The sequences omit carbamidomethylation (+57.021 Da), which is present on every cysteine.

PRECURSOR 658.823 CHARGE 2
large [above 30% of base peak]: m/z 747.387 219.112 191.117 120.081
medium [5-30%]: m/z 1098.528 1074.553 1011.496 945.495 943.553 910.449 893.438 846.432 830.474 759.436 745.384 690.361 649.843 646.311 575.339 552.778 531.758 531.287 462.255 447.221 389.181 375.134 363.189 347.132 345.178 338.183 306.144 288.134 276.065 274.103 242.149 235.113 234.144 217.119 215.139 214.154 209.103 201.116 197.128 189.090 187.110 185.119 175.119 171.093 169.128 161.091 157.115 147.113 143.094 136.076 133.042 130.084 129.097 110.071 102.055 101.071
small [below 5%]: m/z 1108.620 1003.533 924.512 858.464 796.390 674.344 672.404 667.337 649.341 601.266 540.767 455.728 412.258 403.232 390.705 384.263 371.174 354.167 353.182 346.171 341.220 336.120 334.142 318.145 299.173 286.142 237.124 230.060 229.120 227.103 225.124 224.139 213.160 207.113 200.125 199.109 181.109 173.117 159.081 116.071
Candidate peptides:
* AFSTYGDIVESK (0.99)
Modifications: none | Chemical formula: C59H89N13O21 | Calculated monoisotopic mass: 1315.6296 Da | Intensity explained: 49% | Bond coverage: 10 of 11 | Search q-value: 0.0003 | Precursor neutral mass: 1315.631 Da | Residues the ladder does not order: A1-F2
Ions assigned: 102.055 = imm(E); 120.081 = imm(F); 130.084 = y1-17; 136.076 = imm(Y); 147.113 = y1; 191.117 = a2; 213.160 = internal-IV; 217.119 = y2-17; 219.112 = b2; 229.120 = internal-DI; 234.144 = y2; 286.142 = internal-GDI; 288.134 = b3-18; 306.144 = b3; 336.120 = internal-YGD; 345.178 = y3-18; 363.189 = y3; 389.181 = b4-18; 455.728 = y8^2; 462.255 = y4; 540.767 = y10-18^2; 575.339 = y5; 690.361 = y6; 747.387 = y7; 910.449 = y8; 1011.496 = y9; 1098.528 = y10

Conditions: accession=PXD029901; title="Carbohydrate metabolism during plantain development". The specimen is from Musa AAB Group. Sample details: material: fruit pulp; extract: phenol extraction, ammonium acetate precipitation, tryptic digest. Protease for the digest: trypsin. Acquisition was done on Q Exactive.